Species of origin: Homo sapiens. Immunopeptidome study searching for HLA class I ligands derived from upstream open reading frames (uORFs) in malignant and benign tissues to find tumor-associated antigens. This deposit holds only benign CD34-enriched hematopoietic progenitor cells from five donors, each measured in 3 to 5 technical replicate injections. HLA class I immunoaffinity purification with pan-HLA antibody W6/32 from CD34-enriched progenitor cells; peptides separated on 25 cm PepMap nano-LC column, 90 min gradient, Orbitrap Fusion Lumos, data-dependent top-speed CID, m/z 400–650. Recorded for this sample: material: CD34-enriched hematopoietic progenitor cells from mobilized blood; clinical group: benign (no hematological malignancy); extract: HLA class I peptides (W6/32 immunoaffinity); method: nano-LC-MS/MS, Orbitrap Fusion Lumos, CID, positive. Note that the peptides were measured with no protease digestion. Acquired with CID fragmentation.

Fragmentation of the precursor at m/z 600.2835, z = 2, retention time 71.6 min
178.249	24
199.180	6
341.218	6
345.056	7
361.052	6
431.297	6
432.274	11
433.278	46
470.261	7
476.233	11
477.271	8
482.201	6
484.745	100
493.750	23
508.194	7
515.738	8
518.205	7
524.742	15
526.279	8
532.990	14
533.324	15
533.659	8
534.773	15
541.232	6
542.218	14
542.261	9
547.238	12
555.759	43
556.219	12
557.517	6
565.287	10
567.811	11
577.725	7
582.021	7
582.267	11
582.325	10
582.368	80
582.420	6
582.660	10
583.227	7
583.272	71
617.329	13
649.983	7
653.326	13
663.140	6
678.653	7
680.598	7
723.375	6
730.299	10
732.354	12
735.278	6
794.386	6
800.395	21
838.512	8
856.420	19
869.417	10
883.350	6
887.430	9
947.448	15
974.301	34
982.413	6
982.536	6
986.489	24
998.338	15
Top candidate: NLIEFDTNYA - very likely, 90%
Mods: none
Chemical formula: C54H78N12O19
Theoretical neutral mass: 1198.5506 Da
Precursor error: +1.5 ppm
Share of listed intensity explained: 7%
Taxon: Homo sapiens
Residues whose order the peaks leave open: N1-I3, T7-N8, Y9-A10
What each peak is: 341.22 = b3, 470.26 = b4, 617.33 = b5, 730.30 = y6, 732.35 = b6, 947.45 = b8